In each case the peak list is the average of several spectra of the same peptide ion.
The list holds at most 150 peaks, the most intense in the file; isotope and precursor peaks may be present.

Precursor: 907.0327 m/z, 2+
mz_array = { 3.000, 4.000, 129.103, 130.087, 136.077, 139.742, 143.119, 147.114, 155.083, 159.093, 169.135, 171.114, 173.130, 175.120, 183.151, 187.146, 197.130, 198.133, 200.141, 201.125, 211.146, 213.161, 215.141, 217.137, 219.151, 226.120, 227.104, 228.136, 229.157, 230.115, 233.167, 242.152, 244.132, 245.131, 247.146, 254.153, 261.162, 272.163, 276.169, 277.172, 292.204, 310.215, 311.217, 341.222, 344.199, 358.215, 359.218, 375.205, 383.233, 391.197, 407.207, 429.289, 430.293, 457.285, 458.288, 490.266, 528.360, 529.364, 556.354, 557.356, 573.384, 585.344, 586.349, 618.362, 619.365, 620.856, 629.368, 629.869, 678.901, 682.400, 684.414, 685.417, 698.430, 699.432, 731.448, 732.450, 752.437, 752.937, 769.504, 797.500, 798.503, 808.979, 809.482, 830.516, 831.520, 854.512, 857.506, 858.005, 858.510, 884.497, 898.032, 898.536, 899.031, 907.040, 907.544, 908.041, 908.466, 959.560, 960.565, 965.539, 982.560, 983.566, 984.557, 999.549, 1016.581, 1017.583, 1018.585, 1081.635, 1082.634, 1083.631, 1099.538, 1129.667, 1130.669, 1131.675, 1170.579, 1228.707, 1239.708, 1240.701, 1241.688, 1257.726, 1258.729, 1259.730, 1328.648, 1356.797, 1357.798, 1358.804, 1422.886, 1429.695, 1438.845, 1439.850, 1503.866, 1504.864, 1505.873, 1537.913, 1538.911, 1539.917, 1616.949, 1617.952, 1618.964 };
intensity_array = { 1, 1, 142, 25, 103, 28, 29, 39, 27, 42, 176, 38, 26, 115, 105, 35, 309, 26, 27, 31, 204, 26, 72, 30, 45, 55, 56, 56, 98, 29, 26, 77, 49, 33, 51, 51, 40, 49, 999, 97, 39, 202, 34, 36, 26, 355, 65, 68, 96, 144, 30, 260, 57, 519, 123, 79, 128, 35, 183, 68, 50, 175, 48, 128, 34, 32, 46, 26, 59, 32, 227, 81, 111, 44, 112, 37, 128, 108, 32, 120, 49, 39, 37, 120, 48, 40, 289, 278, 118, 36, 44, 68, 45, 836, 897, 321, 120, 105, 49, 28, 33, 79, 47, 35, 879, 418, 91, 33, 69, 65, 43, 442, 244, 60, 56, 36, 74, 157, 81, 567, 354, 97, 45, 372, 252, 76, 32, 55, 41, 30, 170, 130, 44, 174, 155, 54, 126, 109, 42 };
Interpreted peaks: 175.120 (y1); 276.169 (y2); 391.197 (y3); 490.266 (y4); 618.362 (y5); 731.448 (y6); 830.516 (y7); 959.560 (y8); 1016.581 (y9); 1129.667 (y10); 1257.726 (y11); 629.368 (y11²⁺); 1356.797 (y12); 678.901 (y12²⁺); 1503.866 (y13); 752.437 (y13²⁺); 1616.949 (y14); 808.979 (y14²⁺); 857.506 (y15²⁺); 197.130 (b2); 310.215 (b3); 457.285 (b4); 556.354 (b5); 684.414 (b6); 797.500 (b7); 983.566 (b9); 1082.634 (b10); 1422.886 (b13); 1537.913 (b14); 999.549 (y9-NH3); 1239.708 (y11-H2O); 1240.701 (y11-NH3); 620.856 (y11-NH3²⁺); 292.204 (b3-H2O); 169.135 (a2); 429.289 (a4); 528.360 (a5); 769.504 (a7); 898.032 (precursor-H2O²⁺); 898.536 (precursor-NH3²⁺); 907.040 (precursor²⁺); 143.119 (internal IG-CO); 171.114 (internal IG); 183.151 (internal PL-CO); 200.141 (internal VQ-CO); 211.146 (internal PL); 213.161 (internal VI); 219.151 (internal FV-CO); 228.136 (internal VQ); 233.167 (internal LF-CO); 242.152 (internal QI); 247.146 (internal FV); 261.162 (internal LF); 341.222 (internal VQI); 358.215 (internal PLF); 375.205 (internal FVQ); 585.344 (internal PLFVQ); 698.430 (internal PLFVQI); 198.133 (b2 13C); 277.172 (y2 13C); 311.217 (b3 13C); 359.218 (internal PLF 13C); 430.293 (a4 13C); 458.288 (b4 13C); 529.364 (a5 13C); 557.356 (b5 13C); 586.349 (internal PLFVQ 13C); 619.365 (y5 13C); 629.869 (y11²⁺ 13C); 685.417 (b6 13C); 699.432 (internal PLFVQI 13C); 732.450 (y6 13C); 752.937 (y13²⁺ 13C); 798.503 (b7 13C); 809.482 (y14²⁺ 13C); 831.520 (y7 13C); 858.005 (y15²⁺ 13C); 858.510 (y15²⁺ 13C2); 899.031 (precursor-NH3²⁺ 13C); 907.544 (precursor²⁺ 13C); 908.041 (precursor²⁺ 13C2); 960.565 (y8 13C); 984.557 (b9 13C); 1017.583 (y9 13C); 1018.585 (y9 13C2); 1083.631 (b10 13C); 1130.669 (y10 13C); 1131.675 (y10 13C2); 1241.688 (y11-NH3 13C); 1258.729 (y11 13C); 1259.730 (y11 13C2); 1357.798 (y12 13C); 1358.804 (y12 13C2); 1504.864 (y13 13C); 1505.873 (y13 13C2); 1538.911 (b14 13C); 1539.917 (b14 13C2); 1617.952 (y14 13C); 1618.964 (y14 13C2)
Interpretation: VPLFVQIGEVIKVDTR
Certainty: 99%
Formula: C84H141N21O23; Calculated mass: 1812.0509 Da; Protein: Elongation factor P (efp, P0A6N4)

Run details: Source organism: Escherichia coli. The spectra were recorded with HCD fragmentation.